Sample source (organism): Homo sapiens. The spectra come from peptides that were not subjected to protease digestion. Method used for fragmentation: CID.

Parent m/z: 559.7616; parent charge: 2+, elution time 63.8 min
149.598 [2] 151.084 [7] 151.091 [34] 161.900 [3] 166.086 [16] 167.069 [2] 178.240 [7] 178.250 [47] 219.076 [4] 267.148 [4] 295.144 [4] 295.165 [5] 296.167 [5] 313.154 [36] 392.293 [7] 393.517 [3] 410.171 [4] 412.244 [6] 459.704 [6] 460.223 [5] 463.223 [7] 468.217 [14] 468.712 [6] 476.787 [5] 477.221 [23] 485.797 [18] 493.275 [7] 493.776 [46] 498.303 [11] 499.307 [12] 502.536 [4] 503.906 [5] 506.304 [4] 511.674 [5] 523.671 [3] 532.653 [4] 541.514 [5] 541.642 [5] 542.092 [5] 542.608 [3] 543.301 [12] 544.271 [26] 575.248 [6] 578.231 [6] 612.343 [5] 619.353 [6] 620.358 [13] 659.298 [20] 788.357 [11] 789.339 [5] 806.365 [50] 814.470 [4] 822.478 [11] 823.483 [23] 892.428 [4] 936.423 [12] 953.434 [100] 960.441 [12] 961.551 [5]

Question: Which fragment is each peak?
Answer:
953.434  b8
806.365  b7
313.154  y2
544.271  b5
477.221  b8 2+
659.298  b6
166.086  y1
468.217  b8-H2O 2+
960.441  y7
788.357  b7-H2O
575.248  y4
460.223  y3
789.339  b7-NH3
410.171  internal DFF
295.144  y2-H2O

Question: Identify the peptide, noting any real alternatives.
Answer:
* ASKEQDFFF (high)